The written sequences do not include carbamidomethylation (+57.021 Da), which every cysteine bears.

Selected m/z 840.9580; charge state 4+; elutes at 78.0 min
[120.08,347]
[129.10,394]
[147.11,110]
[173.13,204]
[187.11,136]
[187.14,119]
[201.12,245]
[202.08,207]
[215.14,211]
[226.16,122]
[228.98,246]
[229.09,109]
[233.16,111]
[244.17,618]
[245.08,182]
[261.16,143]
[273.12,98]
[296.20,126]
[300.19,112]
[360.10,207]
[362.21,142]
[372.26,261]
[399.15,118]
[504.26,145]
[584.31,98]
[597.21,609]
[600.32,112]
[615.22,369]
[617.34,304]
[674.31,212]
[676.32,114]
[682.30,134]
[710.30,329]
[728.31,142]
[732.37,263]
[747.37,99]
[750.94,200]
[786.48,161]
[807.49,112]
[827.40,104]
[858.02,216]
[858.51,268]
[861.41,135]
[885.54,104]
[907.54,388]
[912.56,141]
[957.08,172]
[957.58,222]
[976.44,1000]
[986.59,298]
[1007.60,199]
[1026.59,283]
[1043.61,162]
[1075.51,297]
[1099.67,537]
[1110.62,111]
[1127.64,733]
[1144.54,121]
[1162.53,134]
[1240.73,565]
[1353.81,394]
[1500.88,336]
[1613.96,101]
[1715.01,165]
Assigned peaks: immonium F at 120.08 | y1-H2O at 129.10 | y1 at 147.11 | int. TV-CO at 173.13 | int. VS at 187.11 | int. TL-CO at 187.14 | int. TV at 201.12 | int. TL at 215.14 | y2-H2O at 226.16 | int. NN at 229.09 | int. FL-CO at 233.16 | y2 at 244.17 | int. DE at 245.08 | int. FL at 261.16 | int. TVV at 300.19 | int. TLF at 362.21 | y3 at 372.26 | b4 at 504.26 | b5 at 617.34 | b12^2 at 674.31 | b6 at 732.37 | y13^2 at 750.94 | y14^2 at 807.49 | y15^2 at 858.02 | y15^2+i at 858.51 | b7 at 861.41 | y16^2 at 907.54 | y8 at 912.56 | y17^2 at 957.08 | y17^2+i at 957.58 | y18^2 at 1007.60 | y9 at 1026.59 | y10-NH3 at 1110.62 | y10 at 1127.64 | y11 at 1240.73 | y12 at 1353.81 | y13 at 1500.88 | y14 at 1613.96 | y15 at 1715.01
Suggested sequence: KNNFLDENVSDATVVTLFLLTNANELLKPK
How sure: high, 99%
Runners-up: nothing close
Mods: none; Chemical formula: C151H246N38O48; Theoretical neutral mass: 3359.7977 Da; Bonds covered: 18 of 29; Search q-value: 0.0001; Measured neutral mass: 3359.803 Da

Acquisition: Sample details: organism: Metallosphaera javensis; material: whole cells; treatment: none (host monoculture). Peptides were produced with trypsin as the protease. MS/MS on Orbitrap Exploris 480, fragmentation by HCD.